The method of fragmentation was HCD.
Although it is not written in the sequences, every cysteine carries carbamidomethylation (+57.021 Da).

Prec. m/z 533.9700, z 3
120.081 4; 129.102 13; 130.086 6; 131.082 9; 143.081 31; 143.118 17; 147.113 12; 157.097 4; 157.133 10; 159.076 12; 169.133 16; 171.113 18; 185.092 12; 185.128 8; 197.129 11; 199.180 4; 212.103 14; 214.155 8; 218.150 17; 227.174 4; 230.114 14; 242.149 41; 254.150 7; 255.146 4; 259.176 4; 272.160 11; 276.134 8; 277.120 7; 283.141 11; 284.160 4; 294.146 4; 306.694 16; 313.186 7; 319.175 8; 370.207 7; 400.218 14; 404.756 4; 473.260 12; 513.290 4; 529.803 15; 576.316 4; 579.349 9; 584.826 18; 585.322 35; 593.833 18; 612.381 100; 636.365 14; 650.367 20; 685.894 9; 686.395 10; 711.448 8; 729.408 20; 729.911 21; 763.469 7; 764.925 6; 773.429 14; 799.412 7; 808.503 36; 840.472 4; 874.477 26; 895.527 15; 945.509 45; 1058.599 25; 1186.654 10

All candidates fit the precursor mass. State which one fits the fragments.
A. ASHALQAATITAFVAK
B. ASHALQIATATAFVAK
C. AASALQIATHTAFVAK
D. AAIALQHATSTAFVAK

Answer: C

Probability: 0.90
Ions assigned:
y9	945.509
int LQ	242.149
y11-NH3^2	585.322
b2	143.081
y8	874.477
y10	1058.599
y14^2 isotope	729.911
y14^2	729.408
y12^2	650.367
int VA	171.113
y11^2	593.833
y11-H2O^2	584.826
int VA-CO	143.118
y2	218.150
y10^2	529.803
y6	636.365
int SALQ	400.218
y7	773.429
b3	230.114
b3-H2O	212.103
y1-H2O	129.102
y1	147.113
int AS	159.076
y9^2	473.260
b4-H2O	283.141
int SAL	272.160
int AL-CO	157.133
y13^2 isotope	686.395
y11	1186.654
y13^2	685.894
int AS-CO	131.082
int AL	185.128
int LQ-CO	214.155
int ALQ	313.186
int SAL-H2O	254.150
y15^2	764.925
y1-NH3	130.086
imm F	120.081